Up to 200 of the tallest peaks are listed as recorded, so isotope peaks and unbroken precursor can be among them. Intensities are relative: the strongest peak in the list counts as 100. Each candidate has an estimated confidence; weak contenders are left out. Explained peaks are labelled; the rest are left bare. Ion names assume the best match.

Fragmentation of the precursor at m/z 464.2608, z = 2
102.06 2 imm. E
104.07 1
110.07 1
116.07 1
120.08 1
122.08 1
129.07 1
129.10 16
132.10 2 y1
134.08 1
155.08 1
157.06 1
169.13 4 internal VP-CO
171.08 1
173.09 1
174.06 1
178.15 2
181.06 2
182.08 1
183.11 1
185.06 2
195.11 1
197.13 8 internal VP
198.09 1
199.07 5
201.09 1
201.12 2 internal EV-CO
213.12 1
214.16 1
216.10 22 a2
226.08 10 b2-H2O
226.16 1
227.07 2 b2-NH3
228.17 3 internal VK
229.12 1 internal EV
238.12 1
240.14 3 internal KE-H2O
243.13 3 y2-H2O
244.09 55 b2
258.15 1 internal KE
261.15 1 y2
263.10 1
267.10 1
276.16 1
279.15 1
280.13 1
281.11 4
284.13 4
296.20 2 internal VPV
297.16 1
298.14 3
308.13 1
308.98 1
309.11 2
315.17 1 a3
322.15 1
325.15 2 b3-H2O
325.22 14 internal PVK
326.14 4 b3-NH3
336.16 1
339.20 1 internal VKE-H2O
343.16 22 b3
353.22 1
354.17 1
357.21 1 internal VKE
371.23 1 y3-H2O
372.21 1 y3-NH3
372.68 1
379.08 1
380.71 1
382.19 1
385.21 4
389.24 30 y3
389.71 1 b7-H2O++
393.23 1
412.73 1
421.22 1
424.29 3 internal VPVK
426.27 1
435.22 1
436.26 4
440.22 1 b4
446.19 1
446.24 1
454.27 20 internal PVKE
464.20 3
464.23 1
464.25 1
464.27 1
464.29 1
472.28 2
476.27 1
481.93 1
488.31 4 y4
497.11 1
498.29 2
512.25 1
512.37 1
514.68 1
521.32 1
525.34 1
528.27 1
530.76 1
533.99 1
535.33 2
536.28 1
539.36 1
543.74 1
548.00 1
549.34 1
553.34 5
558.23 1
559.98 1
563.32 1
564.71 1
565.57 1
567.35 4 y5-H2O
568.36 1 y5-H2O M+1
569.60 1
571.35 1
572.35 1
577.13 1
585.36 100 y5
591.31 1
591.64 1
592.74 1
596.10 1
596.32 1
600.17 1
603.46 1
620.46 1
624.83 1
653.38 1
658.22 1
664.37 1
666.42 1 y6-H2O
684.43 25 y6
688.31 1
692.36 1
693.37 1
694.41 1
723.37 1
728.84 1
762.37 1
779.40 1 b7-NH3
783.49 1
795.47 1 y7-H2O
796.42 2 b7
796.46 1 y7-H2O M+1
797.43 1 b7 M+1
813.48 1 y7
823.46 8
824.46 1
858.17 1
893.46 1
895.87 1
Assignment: NEVPVKEL (confidence 0.99)
PTMs: none; Elemental formula: C41H70N10O14; Mass error: -0.3 ppm; Explained intensity: 76%; Bond coverage: 7 of 7; Protein: Leucine-rich repeat-containing protein 59 (LRRC59, Q96AG4); Protein positions: 28-35; Protein's organism: Homo sapiens

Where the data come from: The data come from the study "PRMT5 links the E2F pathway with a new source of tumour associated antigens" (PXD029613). Origin (species): Homo sapiens. Experimental condition: strain: HCT116; material: colon cancer cells. Protease digestion: not performed. The measurements were made on Orbitrap Fusion Lumos.